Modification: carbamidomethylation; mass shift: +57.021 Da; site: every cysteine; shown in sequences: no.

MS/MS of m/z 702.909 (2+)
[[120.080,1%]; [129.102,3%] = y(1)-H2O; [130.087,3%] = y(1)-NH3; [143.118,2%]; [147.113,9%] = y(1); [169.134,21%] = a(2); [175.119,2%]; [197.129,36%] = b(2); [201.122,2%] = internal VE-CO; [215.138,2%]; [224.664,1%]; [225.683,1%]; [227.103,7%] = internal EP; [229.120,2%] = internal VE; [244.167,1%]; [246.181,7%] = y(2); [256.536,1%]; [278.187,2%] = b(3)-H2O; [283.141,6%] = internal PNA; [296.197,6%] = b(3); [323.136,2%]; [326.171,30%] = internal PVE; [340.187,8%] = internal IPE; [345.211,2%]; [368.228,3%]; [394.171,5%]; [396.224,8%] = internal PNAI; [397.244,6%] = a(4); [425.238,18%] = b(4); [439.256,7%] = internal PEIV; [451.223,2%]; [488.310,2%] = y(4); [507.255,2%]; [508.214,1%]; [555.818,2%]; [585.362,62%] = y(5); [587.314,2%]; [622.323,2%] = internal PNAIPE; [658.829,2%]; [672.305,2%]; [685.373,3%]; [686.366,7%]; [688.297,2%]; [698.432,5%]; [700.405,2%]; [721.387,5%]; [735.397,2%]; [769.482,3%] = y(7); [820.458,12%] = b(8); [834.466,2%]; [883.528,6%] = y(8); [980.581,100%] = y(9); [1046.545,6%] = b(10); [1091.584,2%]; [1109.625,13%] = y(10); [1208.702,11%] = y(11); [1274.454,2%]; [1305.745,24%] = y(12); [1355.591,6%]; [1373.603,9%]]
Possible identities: {"VPVEPNAIPEIVK": 0.85, "VPVEPNAIPELVK": 0.10}
Leucine and isoleucine cannot be told apart here.
Formula: C65H109N15O19; Monoisotopic mass: 1403.8024 Da; Bonds covered: 11 of 12; Observed mass: 1403.803 Da

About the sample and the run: The study covers Spodoptera frugiperda and Trichoplusia ni. Sample conditions: strain: High Five; material: cells; extract: tryptic peptides, high pH reversed-phase prefractionated; method: MaxQuant Andromeda peak list, HCD FTMS. The proteins had been digested by trypsin. The software merged each recognised isotope cluster into one peak at charge 1.